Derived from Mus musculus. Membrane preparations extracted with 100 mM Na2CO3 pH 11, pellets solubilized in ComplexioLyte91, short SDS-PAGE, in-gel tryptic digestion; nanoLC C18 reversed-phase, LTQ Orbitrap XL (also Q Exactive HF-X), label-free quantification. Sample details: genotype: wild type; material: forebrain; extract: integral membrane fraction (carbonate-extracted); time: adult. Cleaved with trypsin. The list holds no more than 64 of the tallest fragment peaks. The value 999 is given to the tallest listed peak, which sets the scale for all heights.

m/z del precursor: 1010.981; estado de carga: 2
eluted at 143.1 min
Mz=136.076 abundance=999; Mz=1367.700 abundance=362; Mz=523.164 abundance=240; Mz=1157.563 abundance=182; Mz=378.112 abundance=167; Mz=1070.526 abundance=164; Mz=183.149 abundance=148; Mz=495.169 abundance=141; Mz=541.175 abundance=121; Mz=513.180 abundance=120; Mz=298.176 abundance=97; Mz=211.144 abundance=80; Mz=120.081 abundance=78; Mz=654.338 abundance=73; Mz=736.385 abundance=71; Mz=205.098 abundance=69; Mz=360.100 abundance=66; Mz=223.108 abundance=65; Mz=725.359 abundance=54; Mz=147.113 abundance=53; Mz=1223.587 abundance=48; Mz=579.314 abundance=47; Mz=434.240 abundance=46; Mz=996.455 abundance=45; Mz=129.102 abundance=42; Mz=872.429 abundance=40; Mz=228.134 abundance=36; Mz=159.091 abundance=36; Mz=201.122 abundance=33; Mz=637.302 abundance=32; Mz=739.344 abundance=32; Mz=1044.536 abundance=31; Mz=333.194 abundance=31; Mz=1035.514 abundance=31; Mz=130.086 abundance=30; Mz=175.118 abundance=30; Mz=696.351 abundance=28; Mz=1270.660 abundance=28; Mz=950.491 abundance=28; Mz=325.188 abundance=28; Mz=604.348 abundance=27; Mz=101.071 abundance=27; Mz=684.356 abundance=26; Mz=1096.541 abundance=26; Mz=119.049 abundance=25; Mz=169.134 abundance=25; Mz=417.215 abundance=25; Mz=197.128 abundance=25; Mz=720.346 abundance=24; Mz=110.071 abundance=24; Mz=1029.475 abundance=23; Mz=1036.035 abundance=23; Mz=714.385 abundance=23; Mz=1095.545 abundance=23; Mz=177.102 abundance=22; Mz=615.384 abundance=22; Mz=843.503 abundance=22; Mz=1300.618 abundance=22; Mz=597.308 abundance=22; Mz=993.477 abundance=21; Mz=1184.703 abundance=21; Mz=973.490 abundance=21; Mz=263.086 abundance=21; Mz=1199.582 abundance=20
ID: C(+39.99)FSYLPISPTFAGYTWK, 70%; or something else, 30%
Observed mass: 2019.947 Da
Matched peaks: 120.08 is Imm-F, 129.10 is y1-H2O, 130.09 is y1-NH3, 136.08 is Imm-Y, 147.11 is y1, 159.09 is Imm-W, 183.15 is internal-LP-CO, 201.12 is internal-IS, 211.14 is internal-LP, 263.09 is a2, 298.18 is internal-PIS, 333.19 is y2, 360.10 is b3-H2O, 378.11 is b3, 417.22 is y3-NH3, 434.24 is y3, 513.18 is a4, 523.16 is b4-H2O, 541.18 is b4, 597.31 is y4, 637.30 is y5-NH3, 684.36 is y12++, 725.36 is y6, 872.43 is y7, 973.49 is y8, 1070.53 is y9, 1157.56 is y10, 1270.66 is y11, 1367.70 is y12